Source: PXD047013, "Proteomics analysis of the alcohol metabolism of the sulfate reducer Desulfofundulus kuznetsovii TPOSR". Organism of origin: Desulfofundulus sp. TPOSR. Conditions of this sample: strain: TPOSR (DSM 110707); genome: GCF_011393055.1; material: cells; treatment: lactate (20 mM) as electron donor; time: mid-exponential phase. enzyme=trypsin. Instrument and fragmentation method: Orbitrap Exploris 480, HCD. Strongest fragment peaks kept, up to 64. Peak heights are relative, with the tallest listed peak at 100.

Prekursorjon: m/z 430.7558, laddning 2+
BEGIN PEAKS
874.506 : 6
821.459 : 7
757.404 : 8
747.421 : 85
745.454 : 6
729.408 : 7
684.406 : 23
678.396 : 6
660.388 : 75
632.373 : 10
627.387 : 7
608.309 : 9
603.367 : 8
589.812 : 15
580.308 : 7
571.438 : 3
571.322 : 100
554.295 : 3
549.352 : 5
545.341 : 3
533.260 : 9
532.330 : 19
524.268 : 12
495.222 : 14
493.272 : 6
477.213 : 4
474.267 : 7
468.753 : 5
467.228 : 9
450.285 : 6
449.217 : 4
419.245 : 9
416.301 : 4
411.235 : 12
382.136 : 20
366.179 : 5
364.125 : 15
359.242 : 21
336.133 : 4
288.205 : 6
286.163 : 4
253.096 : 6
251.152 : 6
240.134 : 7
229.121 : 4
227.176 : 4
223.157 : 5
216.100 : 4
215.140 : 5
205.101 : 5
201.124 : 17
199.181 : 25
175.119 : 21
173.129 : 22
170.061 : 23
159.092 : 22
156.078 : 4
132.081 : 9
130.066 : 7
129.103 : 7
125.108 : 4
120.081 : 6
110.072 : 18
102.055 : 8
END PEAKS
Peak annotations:
175.119 → y1 +R
288.205 → y2 +L
419.245 → y3 +M
532.330 → y4 +L
603.367 → y5 +A
660.388 → y6 +G
747.421 → y7 +S
201.124 → b2 +LS
729.408 → y7-H2O
240.134 → b3-H2O
173.129 → a2
216.100 → SGA internal
Best match: LSGALMLR
Match probability: 99%
Competing matches: nothing close
Chemical formula: C37H69N11O10S
Monoisotopic mass: 859.4950 Da
Bond coverage: 7 of 7
Order not fixed by the main ion series: none